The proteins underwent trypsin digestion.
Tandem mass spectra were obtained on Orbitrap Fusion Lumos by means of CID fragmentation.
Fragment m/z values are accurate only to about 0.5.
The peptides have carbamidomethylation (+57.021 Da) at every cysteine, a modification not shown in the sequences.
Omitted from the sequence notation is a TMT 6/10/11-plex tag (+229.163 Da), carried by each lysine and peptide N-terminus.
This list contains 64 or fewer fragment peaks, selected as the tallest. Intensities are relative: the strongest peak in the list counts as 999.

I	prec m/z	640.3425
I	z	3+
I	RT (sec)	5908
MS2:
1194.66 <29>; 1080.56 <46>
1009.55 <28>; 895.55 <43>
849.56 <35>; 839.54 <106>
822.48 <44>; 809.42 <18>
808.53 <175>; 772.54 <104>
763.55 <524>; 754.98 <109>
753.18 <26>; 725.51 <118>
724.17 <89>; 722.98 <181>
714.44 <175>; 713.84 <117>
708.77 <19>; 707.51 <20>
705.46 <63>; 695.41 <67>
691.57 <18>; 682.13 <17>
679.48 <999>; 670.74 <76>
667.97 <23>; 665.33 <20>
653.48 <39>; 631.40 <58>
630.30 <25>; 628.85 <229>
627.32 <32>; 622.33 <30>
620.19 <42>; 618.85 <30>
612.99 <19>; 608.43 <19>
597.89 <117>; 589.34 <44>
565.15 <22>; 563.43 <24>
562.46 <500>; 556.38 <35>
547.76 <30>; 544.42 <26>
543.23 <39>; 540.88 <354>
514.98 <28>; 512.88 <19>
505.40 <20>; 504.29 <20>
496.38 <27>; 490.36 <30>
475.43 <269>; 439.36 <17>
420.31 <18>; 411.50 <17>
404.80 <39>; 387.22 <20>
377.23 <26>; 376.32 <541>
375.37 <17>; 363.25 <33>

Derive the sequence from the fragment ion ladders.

Since the precursor at m/z 640.3425 has charge 3+, its neutral mass is 1918.006 Da.

y ions: C-terminus first, starting mass water plus a proton (19.018):
y1 376.32: +357.30 = K(+229.16)
y2 475.43: +99.11 = V
y3 562.46: +87.03 = S
y4 725.51: +163.05 = Y
y5 839.54: +114.03 = N
Subtract the last y ion from the whole peptide (MH+): 1079.47 = a gap of unknown composition

We read the b series from the N-terminus, starting from a proton (1.007):
b 695.41: +694.40 = a gap of unknown composition
b 808.53: +113.12 = L/I
b 895.55: +87.02 = S
b 1009.55: +114.00 = N
b 1080.56: +71.01 = A
b 1194.66: +114.10 = N

Together the steps give <694.40>LSNANYSVK, with each open stretch written as its mass. Mass does not tell L from I, so L stands for either.

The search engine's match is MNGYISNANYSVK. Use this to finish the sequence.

694.40 = [TMT6plex]-MNGY (calculated 694.331)
Peptide mass: 1918.002 Da (calculated).

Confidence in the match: confident
Labelled peaks:
mz,ion
376.32,y1
475.43,y2
562.46,y3
725.51,y4
363.25,y4^2+
839.54,y5
556.38,y8^2+
695.41,b4
808.53,b5
895.55,b6
1009.55,b7
505.40,b7^2+
1080.56,b8
540.88,b8^2+
1194.66,b9
597.89,b9^2+
679.48,b10^2+
772.54,b12^2+
822.48,y5-NH3
496.38,b7-H2O^2+
763.55,b12-H2O^2+
713.84,b11-H2O^2+ or y11-H2O^2+
722.98,y11^2+ or b11^2+
377.23,y1 iso1
563.43,y3 iso1
809.42,b5 iso1